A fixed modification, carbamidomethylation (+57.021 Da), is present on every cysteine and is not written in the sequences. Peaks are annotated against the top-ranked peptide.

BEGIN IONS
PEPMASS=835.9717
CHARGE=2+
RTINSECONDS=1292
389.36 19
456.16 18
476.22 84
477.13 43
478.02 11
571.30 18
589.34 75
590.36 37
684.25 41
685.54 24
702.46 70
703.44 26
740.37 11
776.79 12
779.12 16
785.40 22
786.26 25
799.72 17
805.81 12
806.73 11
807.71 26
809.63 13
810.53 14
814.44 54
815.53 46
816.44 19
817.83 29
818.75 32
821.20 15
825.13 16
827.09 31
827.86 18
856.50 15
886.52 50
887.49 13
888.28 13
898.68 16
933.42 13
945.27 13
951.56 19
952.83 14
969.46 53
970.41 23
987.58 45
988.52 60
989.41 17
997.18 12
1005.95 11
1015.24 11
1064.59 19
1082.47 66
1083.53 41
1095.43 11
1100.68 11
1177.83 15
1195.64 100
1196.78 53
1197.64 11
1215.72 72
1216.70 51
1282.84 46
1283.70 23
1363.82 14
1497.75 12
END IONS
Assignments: 1195.64 -> b_12; 476.22 -> y_4; 589.34 -> y_5; 1215.72 -> y_11; 702.46 -> y_6; 1082.47 -> b_11; 969.46 -> b_10; 1196.78 -> b_12+i; 1216.70 -> y_11+i; 886.52 -> y_8; 815.53 -> y_7; 1282.84 -> b_13; 987.58 -> y_9; 684.25 -> b_7; 1083.53 -> b_11+i; 590.36 -> y_5+i; 827.09 -> prec-H2O(2+); 807.71 -> y_15(2+); 703.44 -> y_6+i; 1283.70 -> b_13+i; 970.41 -> b_10+i; 785.40 -> b_8; 1064.59 -> b_11-H2O; 951.56 -> b_10-H2O; 816.44 -> y_7+i; 571.30 -> b_6; 456.16 -> b_5; 856.50 -> b_9; 1363.82 -> b_14-H2O; 887.49 -> y_8+i; 1100.68 -> y_10
Peptide: GLADVDITALIISVDR
Confidence in the match: 0.99
PTMs: none
Chemical formula: C73H127N19O25
Error: +2.3 ppm
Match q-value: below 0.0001
Protein: Orotate phosphoribosyltransferase (pyrE, A0AAC9QVD9)
Position in protein: 143-158
Neutral mass: 1669.929 Da
Residues whose order the peaks leave open: L2-V5, V14-R16

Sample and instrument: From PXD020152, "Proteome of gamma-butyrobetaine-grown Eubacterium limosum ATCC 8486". This one is from Eubacterium limosum. Recorded for this sample: strain: ATCC 8486; genome: CP019962.1; material: cells; treatment: gamma-butyrobetaine as growth substrate; dose: 50 mM; medium: defined anaerobic low salt medium. The proteins underwent trypsin digestion. The mass spectrometer was Orbitrap Fusion. Low-resolution MS/MS; allow 0.5 m/z on fragment masses.